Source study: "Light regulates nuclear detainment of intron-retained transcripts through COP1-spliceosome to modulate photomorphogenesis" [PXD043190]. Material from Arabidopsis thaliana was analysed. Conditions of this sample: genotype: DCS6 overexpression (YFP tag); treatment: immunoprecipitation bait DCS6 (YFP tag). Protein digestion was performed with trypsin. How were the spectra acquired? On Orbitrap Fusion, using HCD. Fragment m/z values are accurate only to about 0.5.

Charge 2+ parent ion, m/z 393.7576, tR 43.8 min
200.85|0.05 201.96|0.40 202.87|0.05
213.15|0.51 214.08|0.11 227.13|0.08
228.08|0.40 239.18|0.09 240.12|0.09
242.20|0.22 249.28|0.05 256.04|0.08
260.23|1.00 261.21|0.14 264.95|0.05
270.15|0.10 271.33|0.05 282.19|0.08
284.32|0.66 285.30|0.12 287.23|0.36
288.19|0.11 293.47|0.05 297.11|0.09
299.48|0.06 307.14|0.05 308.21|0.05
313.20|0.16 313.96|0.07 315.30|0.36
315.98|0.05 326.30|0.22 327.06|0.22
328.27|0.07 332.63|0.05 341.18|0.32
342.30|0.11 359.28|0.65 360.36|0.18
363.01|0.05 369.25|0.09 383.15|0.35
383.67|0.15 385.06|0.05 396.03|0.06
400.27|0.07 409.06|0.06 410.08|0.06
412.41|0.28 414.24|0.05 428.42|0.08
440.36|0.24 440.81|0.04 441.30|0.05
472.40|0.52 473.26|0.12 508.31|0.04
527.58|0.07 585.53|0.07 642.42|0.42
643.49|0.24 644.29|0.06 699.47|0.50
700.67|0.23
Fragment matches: 260.23: y2 +LK, 359.28: y3 +V, 472.40: y4 +I, 585.53: y5 +I, 642.42: y6 +G, 699.47: y7 +G, 201.96: b3 +SGG, 315.30: b4 +I, 242.20: y2-H2O, 341.18: y3-H2O, 297.11: b4-H2O, 400.27: a5, 360.36: y3 M+1, 473.26: y4 M+1
Candidate peptides:
#1 SGGIIVLK (very likely)
#2 SNIVIIK (long shot)
More than one peptide fits the precursor and some of the fragments.
PTMs: none | Chemical formula: C36H67N9O10 | Calculated monoisotopic mass: 785.5011 Da | Share of listed intensity explained: 43% | Cleavages seen: 6 of 7 | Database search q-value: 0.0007 | Observed mass: 785.501 Da | Termini: one end was not made by the enzyme | Order not shown by the fragments: L7-K8